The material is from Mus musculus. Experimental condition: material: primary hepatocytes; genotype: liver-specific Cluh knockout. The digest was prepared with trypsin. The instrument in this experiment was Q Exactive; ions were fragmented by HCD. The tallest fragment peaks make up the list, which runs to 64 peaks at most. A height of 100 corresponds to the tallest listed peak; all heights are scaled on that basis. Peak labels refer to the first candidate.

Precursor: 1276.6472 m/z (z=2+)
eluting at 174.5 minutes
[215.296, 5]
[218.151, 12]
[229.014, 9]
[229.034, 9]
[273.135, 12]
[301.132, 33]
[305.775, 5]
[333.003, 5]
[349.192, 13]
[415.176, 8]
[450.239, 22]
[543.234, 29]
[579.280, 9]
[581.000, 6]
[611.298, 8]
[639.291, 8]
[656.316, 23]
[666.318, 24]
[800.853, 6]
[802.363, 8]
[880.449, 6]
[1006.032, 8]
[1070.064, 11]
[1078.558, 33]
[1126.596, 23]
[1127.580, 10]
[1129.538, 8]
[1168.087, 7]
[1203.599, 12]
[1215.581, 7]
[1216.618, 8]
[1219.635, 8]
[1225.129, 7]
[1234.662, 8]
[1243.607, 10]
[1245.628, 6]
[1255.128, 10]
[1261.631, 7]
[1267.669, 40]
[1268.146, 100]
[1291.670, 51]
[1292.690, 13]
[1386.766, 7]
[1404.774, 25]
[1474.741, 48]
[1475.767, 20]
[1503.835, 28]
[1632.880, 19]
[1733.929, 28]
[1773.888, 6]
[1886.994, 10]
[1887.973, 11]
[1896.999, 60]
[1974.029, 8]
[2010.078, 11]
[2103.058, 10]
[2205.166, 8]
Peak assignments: y2 +AK (218.151), y3 +M (349.192), y4 +T (450.239), y5 +E (579.280), y6 +S (666.318), y8 +TL (880.449), y10 +PT (1078.558), y11 +R (1234.662), y12 +G (1291.670), y13 +L (1404.774), y14 +V (1503.835), y15 +E (1632.880), y16 +T (1733.929), y17 +Y (1896.999), y18 +L (2010.078), y20++ +NQ (1126.596), y21++ +W (1219.635), b2 +NW (301.132), b3 +N (415.176), b4 +Q (543.234), b5 +L (656.316), b10 (1261.631), b12 +GR (1474.741), b15 +PTT (1773.888), b16 +L (1886.994), b17 +S (1974.029), b18 +E (2103.058), b20++ +TM (1168.087), b21++ +A (1203.599), y13-H2O (1386.766), b5-NH3 (639.291), b6-NH3 (802.363), b10-H2O (1243.607), a2 (273.135), p-H2O++ (1267.669), p-NH3++ (1268.146)
Interpretation: NWNQLYTEVLGRPTTLSETMAK (confidence 99%)
Molecular formula: C112H178N30O36S | Calculated mass: 2551.2741 Da | Precursor error: +2.3 ppm | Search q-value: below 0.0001 | Taxon: Mus musculus | Observed mass: 2551.280 Da